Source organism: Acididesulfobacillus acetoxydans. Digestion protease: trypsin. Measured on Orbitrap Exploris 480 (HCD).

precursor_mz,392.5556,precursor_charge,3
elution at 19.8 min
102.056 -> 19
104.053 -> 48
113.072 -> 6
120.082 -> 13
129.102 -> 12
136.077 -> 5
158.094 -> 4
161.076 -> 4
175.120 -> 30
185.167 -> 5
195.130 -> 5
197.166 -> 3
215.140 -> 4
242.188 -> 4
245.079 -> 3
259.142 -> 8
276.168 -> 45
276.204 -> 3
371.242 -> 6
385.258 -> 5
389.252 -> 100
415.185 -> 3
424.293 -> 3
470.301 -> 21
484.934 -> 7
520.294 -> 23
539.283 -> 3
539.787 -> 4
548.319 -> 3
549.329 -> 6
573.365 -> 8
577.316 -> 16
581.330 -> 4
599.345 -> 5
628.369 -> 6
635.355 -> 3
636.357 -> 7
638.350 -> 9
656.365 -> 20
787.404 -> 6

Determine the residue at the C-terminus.
Arginine (R)

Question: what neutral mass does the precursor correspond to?
M = (m/z − 1.00728) × 3 = 1174.645 Da.

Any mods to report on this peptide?
No, none.

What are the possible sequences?
KLLDEGMLTR (0.99)

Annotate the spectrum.
102.056 (imm(E)); 104.053 (imm(M)); 158.094 (y1-17); 175.120 (y1); 195.130 (y3^2+); 215.140 (int(LT)); 242.188 (b2); 245.079 (int(DE)); 259.142 (y2-17); 276.168 (y2); 371.242 (y3-18); 389.252 (y3); 415.185 (int(LDEG)); 470.301 (b4); 520.294 (y4); 577.316 (y5); 581.330 (b5-18); 599.345 (b5); 628.369 (a6); 638.350 (b6-18); 656.365 (b6); 787.404 (b7)

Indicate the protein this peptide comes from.
Uncharacterized protein (DEACI_2496, A0A8S0XXK7), residues 10 to 19.